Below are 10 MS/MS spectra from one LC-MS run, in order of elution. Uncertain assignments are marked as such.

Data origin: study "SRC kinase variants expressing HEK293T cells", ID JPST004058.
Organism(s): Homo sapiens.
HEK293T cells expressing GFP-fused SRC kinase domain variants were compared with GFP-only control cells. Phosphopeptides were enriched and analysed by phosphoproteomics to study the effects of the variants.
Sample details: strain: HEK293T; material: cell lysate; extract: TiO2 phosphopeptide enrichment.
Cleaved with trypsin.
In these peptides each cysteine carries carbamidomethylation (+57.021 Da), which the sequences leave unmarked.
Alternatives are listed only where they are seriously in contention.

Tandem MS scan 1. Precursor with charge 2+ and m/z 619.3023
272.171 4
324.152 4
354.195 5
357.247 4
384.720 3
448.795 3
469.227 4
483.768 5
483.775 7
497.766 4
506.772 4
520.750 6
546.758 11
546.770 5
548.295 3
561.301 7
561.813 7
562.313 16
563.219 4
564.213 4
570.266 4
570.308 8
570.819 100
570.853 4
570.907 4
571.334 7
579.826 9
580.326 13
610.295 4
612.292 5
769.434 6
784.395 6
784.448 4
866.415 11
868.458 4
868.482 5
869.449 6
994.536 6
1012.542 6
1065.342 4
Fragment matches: 272.171 = y(2), 384.720 = y(7)-H3PO4²⁺, 469.227 = y(8)²⁺, 570.308 = parent-H3PO4²⁺, 610.295 = parent-H2O²⁺, 866.415 = y(7), 868.458 = b(9)-H3PO4
Matches: {"AQTAPTKTS(ph)PR": "70%", "AQTAPT(ph)KTSPR": "10%", "AQTAPTKT(ph)SPR": "5%"}
The peaks do not settle the modification site.
Organism: Homo sapiens

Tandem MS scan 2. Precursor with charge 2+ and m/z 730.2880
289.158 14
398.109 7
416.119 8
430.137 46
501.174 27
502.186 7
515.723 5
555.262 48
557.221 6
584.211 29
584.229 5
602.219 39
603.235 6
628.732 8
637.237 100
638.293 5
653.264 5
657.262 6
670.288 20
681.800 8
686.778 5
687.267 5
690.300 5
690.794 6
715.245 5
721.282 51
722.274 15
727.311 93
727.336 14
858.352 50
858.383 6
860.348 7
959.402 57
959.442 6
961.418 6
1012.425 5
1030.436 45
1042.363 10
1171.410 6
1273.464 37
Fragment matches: 398.109 = internal Y(ph)AT-H2O, 416.119 = internal Y(ph)AT, 430.137 = b(3), 501.174 = b(4), 515.723 = y(9)²⁺, 555.262 = y(4), 584.211 = b(5)-H2O, 602.219 = b(5), 637.237 = y(10)²⁺, 653.264 = y(5)-NH3, 670.288 = y(5), 715.245 = b(6)-H2O, 721.282 = parent-H2O²⁺, 727.311 = y(6), 858.352 = y(7), 959.402 = y(8), 1012.425 = y(9)-H2O, 1030.436 = y(9), 1042.363 = b(9), 1171.410 = b(10), 1273.464 = y(10)
Matches: {"SVY(ph)ATMGDHENR": "99%"}
PTMs: phosphorylation on Y3; Matched intensity: 83%; Organism: Homo sapiens

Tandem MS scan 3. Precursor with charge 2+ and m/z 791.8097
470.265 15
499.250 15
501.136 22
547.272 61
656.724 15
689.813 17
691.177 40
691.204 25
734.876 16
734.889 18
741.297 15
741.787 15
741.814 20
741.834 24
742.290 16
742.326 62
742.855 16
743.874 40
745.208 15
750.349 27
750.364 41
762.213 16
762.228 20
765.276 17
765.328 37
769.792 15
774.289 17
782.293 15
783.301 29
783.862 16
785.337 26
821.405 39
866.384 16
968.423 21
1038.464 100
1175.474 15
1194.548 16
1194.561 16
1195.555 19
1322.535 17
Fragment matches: 691.177 = b(5), 741.297 = y(13)²⁺, 750.364 = y(7), 762.213 = b(6), 783.301 = parent-NH3²⁺, 821.405 = y(8)
Matches: {"TCDY(ph)AAADSSSLNK": "80%", "T(ph)CDYAAADSSSLNK": "5%"}
The peaks do not settle the modification site.
Organism: Homo sapiens

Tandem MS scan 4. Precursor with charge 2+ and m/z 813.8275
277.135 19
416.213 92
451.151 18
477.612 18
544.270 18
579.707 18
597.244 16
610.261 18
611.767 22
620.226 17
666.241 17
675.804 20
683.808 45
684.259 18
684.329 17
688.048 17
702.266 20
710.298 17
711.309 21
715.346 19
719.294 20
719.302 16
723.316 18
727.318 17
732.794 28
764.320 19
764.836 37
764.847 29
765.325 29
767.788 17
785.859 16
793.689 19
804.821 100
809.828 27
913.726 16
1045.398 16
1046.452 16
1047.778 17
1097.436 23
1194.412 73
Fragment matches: 416.213 = y(5), 544.270 = y(6), 683.808 = b(13)-H3PO4²⁺, 719.302 = b(7)-H3PO4, 727.318 = b(14)-H3PO4²⁺, 732.794 = b(13)²⁺, 764.836 = parent-H3PO4²⁺, 767.788 = b(14)-NH3²⁺, 804.821 = parent-H2O²⁺, 1194.412 = b(10)-NH3
Matches: {"QFSTAS(ph)DHEQPGVSG": "55%", "QFST(ph)ASDHEQPGVSG": "20%", "QFS(ph)TASDHEQPGVSG": "15%"}
The peaks do not settle the modification site.
Organism: Homo sapiens

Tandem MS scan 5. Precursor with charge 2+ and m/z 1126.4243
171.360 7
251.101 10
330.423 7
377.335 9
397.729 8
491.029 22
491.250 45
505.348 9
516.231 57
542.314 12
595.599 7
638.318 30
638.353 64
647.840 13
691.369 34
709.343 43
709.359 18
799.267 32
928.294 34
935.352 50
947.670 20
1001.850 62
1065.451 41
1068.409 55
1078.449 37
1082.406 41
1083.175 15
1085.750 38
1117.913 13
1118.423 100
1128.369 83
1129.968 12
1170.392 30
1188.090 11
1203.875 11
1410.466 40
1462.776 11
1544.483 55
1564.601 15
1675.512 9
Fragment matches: 491.250 = y(4), 516.231 = b(5), 638.318 = y(5), 709.359 = y(6), 1065.451 = y(9)-NH3, 1082.406 = y(18)-NH3²⁺, 1117.913 = parent-NH3²⁺, 1170.392 = b(10), 1410.466 = b(12)-H2O
Matches: {"ALTDDS(ph)DENEEEDAFTDQK": "85%", "ALT(ph)DDSDENEEEDAFTDQK": "5%"}
The peaks do not settle the modification site.
PTMs: phosphorylation on S6; Matched intensity: 26%; Organism: Homo sapiens

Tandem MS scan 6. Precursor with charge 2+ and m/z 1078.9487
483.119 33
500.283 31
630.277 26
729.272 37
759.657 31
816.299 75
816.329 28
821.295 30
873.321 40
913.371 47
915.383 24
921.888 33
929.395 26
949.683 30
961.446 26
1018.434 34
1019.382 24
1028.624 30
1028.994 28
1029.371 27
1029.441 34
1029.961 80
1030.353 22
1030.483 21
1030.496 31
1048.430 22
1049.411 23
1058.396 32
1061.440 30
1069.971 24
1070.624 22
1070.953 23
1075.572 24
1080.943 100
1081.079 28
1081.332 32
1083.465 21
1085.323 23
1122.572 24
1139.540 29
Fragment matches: 729.272 = y(5), 816.299 = y(6), 929.395 = y(7), 1029.961 = parent-H3PO4²⁺, 1139.540 = y(9)
Matches: {"LS(ph)DTTEYQPILSSY(ph)SHR": "40%", "LSDTT(ph)EYQPILSSY(ph)SHR": "20%", "LSDT(ph)TEYQPILSSY(ph)SHR": "15%", "LSDTTEY(ph)QPILSSY(ph)SHR": "10%"}
The peaks do not settle the modification site.
Organism: Homo sapiens

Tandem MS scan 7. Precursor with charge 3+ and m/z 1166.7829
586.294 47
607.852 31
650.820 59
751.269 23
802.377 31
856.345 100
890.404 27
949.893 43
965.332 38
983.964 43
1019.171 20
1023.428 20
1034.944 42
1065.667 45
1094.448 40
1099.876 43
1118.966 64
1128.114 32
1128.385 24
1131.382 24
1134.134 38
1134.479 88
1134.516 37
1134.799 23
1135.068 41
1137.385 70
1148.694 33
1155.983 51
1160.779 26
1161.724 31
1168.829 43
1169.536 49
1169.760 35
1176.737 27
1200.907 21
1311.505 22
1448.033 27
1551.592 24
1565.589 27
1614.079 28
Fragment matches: no assignments
Matches: none found

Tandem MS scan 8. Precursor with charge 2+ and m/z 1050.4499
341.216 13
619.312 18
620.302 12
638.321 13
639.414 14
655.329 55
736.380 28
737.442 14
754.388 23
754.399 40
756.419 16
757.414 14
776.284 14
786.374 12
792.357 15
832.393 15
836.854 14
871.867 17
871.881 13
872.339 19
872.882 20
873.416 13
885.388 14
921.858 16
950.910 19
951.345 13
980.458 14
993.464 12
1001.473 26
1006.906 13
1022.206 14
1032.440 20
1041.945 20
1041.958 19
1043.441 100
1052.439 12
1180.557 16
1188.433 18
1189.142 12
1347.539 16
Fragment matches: 655.329 = b(6), 736.380 = b(7)-H2O, 754.399 = b(7), 792.357 = y(7), 871.881 = y(16)²⁺, 1001.473 = parent-H3PO4²⁺, 1041.945 = parent-NH3²⁺, 1188.433 = y(10)
Matches: {"ELDPSLVSANDS(ph)PSGM(ox)QTR": "65%", "ELDPSLVSANDSPS(ph)GM(ox)QTR": "15%", "ELDPSLVSANDSPSGM(ox)QT(ph)R": "10%"}
The peaks do not settle the modification site.
Organism: Homo sapiens

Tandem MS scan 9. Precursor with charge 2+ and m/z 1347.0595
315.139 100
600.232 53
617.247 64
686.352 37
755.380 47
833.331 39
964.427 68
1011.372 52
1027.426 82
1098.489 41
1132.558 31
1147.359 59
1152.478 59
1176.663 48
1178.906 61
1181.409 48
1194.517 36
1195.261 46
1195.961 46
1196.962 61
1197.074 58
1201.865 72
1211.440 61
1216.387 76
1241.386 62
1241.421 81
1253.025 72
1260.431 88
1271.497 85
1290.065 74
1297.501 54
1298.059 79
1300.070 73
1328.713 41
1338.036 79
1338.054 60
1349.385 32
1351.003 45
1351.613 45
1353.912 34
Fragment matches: 617.247 = b(6), 686.352 = y(6), 755.380 = y(7)-H3PO4, 833.331 = b(8)-H2O, 964.427 = b(9), 1027.426 = y(9), 1194.517 = b(11), 1271.497 = y(11), 1298.059 = parent-H3PO4²⁺, 1338.054 = parent-H2O²⁺
Matches: {"ESSSPESFITEEVDESSS(ph)PQQGTR": "80%"}

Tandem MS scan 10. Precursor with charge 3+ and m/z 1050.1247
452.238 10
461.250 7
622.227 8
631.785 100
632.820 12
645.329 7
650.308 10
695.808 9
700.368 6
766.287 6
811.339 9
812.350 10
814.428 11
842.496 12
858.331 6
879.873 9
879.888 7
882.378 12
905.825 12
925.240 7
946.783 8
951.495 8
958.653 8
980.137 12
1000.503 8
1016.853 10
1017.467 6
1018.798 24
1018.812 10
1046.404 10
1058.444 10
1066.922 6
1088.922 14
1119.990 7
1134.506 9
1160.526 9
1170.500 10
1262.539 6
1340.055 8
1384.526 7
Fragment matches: 631.785 = y(11)²⁺, 695.808 = y(12)²⁺, 811.339 = y(7), 882.378 = y(8), 1017.467 = parent-H3PO4³⁺, 1066.922 = y(18)-NH3²⁺, 1262.539 = y(11), 1340.055 = y(23)²⁺
Matches: {"LALDGETLGEEEQEDEQPPWASPS(ph)PTSR": "30%", "LALDGETLGEEEQEDEQPPWAS(ph)PSPTSR": "25%", "LALDGETLGEEEQEDEQPPWASPSPTS(ph)R": "5%"}
The peaks do not settle the modification site.